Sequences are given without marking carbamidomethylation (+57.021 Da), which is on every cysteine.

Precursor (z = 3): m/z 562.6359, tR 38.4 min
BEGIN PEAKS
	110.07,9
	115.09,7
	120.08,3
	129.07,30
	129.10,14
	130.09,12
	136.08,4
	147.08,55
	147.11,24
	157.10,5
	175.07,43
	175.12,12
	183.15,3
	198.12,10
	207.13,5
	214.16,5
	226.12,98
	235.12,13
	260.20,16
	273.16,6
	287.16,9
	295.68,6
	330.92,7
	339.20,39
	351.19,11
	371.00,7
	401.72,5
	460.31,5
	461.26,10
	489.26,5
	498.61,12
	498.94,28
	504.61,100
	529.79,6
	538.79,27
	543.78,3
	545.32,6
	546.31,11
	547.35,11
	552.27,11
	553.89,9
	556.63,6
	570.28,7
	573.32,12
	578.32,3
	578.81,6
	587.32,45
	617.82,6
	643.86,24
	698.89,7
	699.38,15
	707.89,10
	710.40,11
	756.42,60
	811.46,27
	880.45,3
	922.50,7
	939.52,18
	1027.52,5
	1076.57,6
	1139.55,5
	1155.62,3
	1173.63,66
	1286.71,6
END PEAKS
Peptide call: SSPQIPHQTYSSILK [99%]
Error: +4.4 ppm; Explained intensity: 79%; Backbone bonds with an ion: 11 of 14; Protein: Mitogen-activated protein kinase 6 (MAPK6, Q16659); Protein positions: 704-718; Organism: Homo sapiens; Neutral mass: 1684.886 Da
Matched peaks: immonium H 110.07, y(1)-H2O+ 129.10, y(1)-NH3+ 130.09, immonium Y 136.08, a(2)+ 147.08, y(1)+ 147.11, b(2)+ 175.07, int. PQ-CO 198.12, int. PH-CO 207.13, int. PQ 226.12, int. PH 235.12, y(2)+ 260.20, int. PQI 339.20, y(4)+ 460.31, y(8)-H2O++ 461.26, y(13)+++ 504.61, y(9)-H2O++ 529.79, y(9)++ 538.79, y(5)+ 547.35, precursor-H2O+++ 556.63, b(10)++ 570.28, int. PQIPH 573.32, y(10)-H2O++ 578.32, y(10)-NH3++ 578.81, y(10)++ 587.32, y(11)++ 643.86, y(12)-H2O++ 698.89, y(12)-NH3++ 699.38, y(12)++ 707.89, y(13)++ 756.42, y(7)+ 811.46, y(8)-NH3+ 922.50, y(8)+ 939.52, y(9)+ 1076.57, b(10)+ 1139.55, y(10)-H2O+ 1155.62, y(10)+ 1173.63, y(11)+ 1286.71

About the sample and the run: Sample from Homo sapiens. The peptides result from digestion with trypsin. Ions fragmented via HCD.